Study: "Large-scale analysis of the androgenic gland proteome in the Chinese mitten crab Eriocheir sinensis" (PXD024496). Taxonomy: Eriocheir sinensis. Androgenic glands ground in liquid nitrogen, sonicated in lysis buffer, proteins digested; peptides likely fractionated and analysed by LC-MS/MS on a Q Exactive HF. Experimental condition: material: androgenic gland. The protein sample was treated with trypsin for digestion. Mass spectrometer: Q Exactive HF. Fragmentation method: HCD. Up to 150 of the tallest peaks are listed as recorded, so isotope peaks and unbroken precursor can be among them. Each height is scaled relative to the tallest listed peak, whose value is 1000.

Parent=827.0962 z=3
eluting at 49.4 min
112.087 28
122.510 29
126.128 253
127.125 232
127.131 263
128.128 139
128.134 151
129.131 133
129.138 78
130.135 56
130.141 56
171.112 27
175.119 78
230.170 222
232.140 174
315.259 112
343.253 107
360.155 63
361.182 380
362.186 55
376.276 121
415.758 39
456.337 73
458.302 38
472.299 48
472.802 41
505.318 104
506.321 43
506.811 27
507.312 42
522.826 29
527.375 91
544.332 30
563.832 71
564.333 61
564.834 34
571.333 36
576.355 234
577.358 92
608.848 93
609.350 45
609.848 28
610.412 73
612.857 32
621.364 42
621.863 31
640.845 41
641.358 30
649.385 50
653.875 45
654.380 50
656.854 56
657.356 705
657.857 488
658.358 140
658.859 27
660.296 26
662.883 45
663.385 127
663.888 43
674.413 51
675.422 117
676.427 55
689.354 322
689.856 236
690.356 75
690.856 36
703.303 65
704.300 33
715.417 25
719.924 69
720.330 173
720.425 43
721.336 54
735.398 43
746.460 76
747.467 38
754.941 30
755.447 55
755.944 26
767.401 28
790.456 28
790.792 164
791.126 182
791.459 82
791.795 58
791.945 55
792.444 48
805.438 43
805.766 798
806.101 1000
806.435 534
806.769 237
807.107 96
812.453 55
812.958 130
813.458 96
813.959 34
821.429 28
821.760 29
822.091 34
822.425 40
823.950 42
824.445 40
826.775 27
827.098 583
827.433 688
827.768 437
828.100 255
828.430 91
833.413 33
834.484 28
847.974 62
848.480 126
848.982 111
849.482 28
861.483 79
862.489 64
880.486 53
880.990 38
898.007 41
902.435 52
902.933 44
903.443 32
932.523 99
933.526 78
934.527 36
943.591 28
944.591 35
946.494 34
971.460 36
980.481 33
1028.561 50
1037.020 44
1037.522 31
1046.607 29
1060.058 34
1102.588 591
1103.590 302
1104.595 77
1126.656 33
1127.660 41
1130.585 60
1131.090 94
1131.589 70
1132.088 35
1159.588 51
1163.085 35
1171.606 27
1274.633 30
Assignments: 175.119 [y(1) +R], 232.140 [y(2) +G], 361.182 [y(3) +E], 720.330 [y(6) +PFD], 833.413 [y(7) +I], 946.494 [y(8) +L], 1102.588 [y(10) +GV], 1274.633 [y(12) +GN[Deamidated]], 343.253 [b(1) +[TMT6plex]-I], 456.337 [b(2) +L], 527.375 [b(3) +A], 674.413 [b(4) +M[Oxidation]], 689.354 [b(10)(2+)], 767.401 [b(12)(2+) +GV], 823.950 [b(13)(2+) +L], 880.486 [b(14)(2+) +I], 1060.058 [b(17)(2+) +PFD], 703.303 [y(6)-17], 610.412 [b(4)-64], 315.259 [a(1)], 805.766 [prec-64(3+)], 821.429 [prec-17(3+)], 827.098 [prec(3+)], 360.155 [int. PFD], 704.300 [int. PYRDGN[Deamidated]], 112.087 [imm. R-17], 230.170 [intact tag], 126.128 [reporter ion], 127.125 [reporter ion], 127.131 [reporter ion], 128.128 [reporter ion], 128.134 [reporter ion], 129.131 [reporter ion], 129.138 [reporter ion], 130.135 [reporter ion], 130.141 [reporter ion], 362.186 [y(3) iso1], 689.856 [b(10)(2+) iso1], 690.356 [b(10)(2+) iso2], 690.856 [b(10)(2+) iso3], 721.336 [y(6) iso1], 806.101 [prec-64(3+) iso1], 806.435 [prec-64(3+) iso2], 806.769 [prec-64(3+) iso3], 821.760 [prec-17(3+) iso1], 822.091 [prec-17(3+) iso2], 822.425 [prec-17(3+) iso3], 824.445 [b(13)(2+) iso1], 827.433 [prec(3+) iso1], 827.768 [prec(3+) iso2], 828.100 [prec(3+) iso3], 880.990 [b(14)(2+) iso1], 1103.590 [y(10) iso1], 1104.595 [y(10) iso2]
Match: [TMT6plex]-ILAM[Oxidation]PYRDGN[Deamidated]GVLIPFDEGR
Confidence in the match: 99%
Other contenders: nothing close
Error: -4.5 ppm | Intensity explained: 60% | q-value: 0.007 | Residues whose order the peaks leave open: P5-D8, G9-N10, G11-V12, P15-D17